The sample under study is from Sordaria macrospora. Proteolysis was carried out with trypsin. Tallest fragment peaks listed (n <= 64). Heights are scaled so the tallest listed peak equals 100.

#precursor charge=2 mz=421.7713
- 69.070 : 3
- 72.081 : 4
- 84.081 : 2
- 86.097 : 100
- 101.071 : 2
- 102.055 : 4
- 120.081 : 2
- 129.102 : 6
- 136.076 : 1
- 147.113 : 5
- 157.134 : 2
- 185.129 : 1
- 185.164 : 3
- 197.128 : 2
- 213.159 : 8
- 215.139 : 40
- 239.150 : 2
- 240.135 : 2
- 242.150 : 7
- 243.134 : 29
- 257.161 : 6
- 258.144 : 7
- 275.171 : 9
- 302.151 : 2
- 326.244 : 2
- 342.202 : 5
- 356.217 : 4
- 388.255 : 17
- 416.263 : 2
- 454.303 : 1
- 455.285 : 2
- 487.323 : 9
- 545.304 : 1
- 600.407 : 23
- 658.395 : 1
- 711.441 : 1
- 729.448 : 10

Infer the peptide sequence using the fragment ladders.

The neutral mass is 841.528 Da for the 2+ precursor at m/z 421.7713.

y ions read from the C-terminal end; the starting point is water plus a proton (19.018):
y1 147.113: +128.095 = K
y2 275.171: +128.058 = Q
y3 388.255: +113.084 = L/I
y4 487.323: +99.068 = V
y5 600.407: +113.084 = L/I
y6 729.448: +129.041 = E
Last y ion to MH+: 113.09 = L/I

b ladder, starting at 1.007 for a proton, read from the N-terminus:
b2 243.134: +242.127 = a gap, perhaps E + L/I, or K + N
b3 356.217: +113.083 = L/I
b4 455.285: +99.068 = V
The gap from the last b ion to the whole peptide (MH+, less water) is 369.24, which corresponds to an unassigned stretch

The matching sequence is IELVLQK, which has a calculated mass of 841.527 Da. The steps do not tell L from I, so the letters chosen there are not shown by the ladders.

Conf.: very high
Assignments: 72.08 (V immonium) | 84.08 (K-NH3 immonium) | 86.10 (L/I immonium) | 101.07 (Q immonium) | 102.06 (E immonium) | 129.10 (y1-H2O) | 147.11 (y1) | 185.16 (internal LV-CO) | 213.16 (internal LV) | 215.14 (a2) | 242.15 (internal LQ) | 243.13 (b2) | 257.16 (y2-H2O) | 258.14 (y2-NH3) | 275.17 (y2) | 326.24 (internal LVL) | 342.20 (internal ELV) | 356.22 (b3) | 388.26 (y3) | 454.30 (internal LVLQ) | 455.29 (b4) | 487.32 (y4) | 600.41 (y5) | 711.44 (y6-H2O) | 729.45 (y6)